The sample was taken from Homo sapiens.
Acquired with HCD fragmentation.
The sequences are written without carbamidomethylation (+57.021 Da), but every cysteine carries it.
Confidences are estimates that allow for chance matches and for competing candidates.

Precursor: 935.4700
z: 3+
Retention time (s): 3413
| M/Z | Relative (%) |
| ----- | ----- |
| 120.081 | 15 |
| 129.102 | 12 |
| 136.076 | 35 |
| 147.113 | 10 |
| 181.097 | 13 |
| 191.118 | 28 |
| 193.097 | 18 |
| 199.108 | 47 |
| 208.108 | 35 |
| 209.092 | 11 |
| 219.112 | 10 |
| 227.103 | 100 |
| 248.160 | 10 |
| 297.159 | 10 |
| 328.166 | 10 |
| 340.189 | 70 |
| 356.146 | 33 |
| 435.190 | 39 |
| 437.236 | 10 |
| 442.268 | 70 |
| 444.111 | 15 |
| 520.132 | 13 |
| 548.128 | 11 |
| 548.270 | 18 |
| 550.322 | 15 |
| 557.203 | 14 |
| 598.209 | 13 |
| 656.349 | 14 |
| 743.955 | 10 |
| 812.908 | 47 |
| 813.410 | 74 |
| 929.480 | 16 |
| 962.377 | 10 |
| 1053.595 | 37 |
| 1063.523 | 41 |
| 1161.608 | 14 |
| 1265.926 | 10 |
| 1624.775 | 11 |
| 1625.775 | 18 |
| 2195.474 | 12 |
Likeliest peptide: Q(deam)PPELIGAMLEPTDEEPKEEKPPTK, probability 0.90
Elemental formula: C123H198N28O44S; Calculated mass: 2803.3837 Da; Precursor mass error: +1.6 ppm; Matched intensity: 67%; Backbone bonds with an ion: 8 of 24; Precursor neutral mass: 2803.388 Da
Matched peaks: 227.103 (b2), 813.410 (y14^2 13C), 340.189 (int PEL), 442.268 (y4), 199.108 (a2), 812.908 (y14^2), 1063.523 (y19^2), 435.190 (b4-18), 1053.595 (y9), 356.146 (int EEP), 548.270 (b5-18), 929.480 (p-18^3), 550.322 (int PPELI), 656.349 (y11^2), 129.102 (y1-18), 209.092 (b2-18), 248.160 (y2), 147.113 (y1)